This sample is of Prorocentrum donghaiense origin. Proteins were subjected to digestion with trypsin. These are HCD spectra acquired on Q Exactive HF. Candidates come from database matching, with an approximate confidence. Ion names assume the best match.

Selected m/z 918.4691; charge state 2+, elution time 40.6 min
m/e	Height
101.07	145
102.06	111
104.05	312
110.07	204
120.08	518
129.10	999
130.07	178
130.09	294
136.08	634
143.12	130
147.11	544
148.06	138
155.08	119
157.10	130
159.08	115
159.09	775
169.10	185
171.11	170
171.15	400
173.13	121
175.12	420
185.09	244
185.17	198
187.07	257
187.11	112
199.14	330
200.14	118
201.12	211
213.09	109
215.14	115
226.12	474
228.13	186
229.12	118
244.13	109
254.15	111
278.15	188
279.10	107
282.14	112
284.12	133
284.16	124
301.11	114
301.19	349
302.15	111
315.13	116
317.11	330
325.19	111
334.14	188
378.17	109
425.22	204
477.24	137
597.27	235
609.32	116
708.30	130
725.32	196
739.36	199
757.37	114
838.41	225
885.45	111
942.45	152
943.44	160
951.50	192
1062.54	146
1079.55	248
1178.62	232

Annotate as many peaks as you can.
Q immonium	101.07
a1	102.06
M immonium	104.05
F immonium	120.08
y1-H2O	129.10
y1-NH3	130.09
y1	147.11
a2	159.08
b2	187.07
y2	278.15
b3-H2O	282.14
internal QGD	301.11
y3	425.22
y5	597.27
y6-NH3	708.30
y6	725.32
b7-H2O	739.36
b7	757.37
y7	838.41
y8	951.50
y9-NH3	1062.54
y9	1079.55
y10	1178.62

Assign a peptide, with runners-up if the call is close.
* EGLDDKVQLIQGDFMK (confidence 90%)